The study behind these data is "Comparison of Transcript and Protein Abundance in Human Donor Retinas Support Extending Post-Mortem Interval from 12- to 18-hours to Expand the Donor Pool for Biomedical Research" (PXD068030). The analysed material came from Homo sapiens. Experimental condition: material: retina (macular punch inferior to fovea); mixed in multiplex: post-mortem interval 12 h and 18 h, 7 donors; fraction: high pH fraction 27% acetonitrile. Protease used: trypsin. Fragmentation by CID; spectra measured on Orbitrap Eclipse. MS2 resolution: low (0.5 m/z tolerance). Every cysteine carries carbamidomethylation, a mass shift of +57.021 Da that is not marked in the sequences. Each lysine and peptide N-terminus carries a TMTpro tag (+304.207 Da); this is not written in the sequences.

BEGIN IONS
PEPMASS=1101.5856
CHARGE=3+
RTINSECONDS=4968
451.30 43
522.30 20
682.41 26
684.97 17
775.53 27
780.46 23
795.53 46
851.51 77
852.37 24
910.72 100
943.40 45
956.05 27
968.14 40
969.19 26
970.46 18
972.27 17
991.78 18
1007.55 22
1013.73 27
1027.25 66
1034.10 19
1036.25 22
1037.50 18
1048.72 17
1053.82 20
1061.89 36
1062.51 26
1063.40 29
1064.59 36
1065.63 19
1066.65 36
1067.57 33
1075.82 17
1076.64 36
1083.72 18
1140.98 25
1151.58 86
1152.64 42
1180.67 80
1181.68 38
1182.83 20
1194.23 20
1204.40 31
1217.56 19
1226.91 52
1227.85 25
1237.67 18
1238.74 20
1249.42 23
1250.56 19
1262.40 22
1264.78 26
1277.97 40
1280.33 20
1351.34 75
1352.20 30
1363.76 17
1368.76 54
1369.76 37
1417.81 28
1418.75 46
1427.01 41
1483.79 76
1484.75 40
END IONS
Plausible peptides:
1) TIYISGQIGMDPSSGQLVSGGVAEEAK	0.99
Modified residues: only the fixed ones
Elemental formula: C131[13C]14H238N32[15N]4O48S
Theoretical neutral mass: 3301.7361 Da
Observed mass: 3301.735 Da
Order not fixed by the main ion series: T1-Y3, S5-I8, P12-Q16, G21-V22
Peak annotations: y16²⁺ (910.72) | y9 (1151.58) | b8 (1180.67) | y5 (851.51) | b11 (1483.79) | b17²⁺ (1027.25) | b10 (1368.76) | b22²⁺ (1226.91) | b4 (795.53) | y1 (451.30) | y9 iso1 (1152.64) | b26²⁺ (1427.01) | b11 iso1 (1484.75) | y17²⁺ (968.14) | b8 iso1 (1181.68) | b10 iso1 (1369.76) | y19²⁺ (1061.89) | b18²⁺ (1076.64) | y8 (1064.59) | b26-H2O²⁺ (1417.81) | b3 (682.41) | y5 iso1 (852.37) | y4 (780.46) | b23²⁺ (1262.40) | y7 (1007.55) | y2 (522.30) | y8 iso1 (1065.63) | b16²⁺ (970.46) | b9 (1237.67) | y11 (1363.76)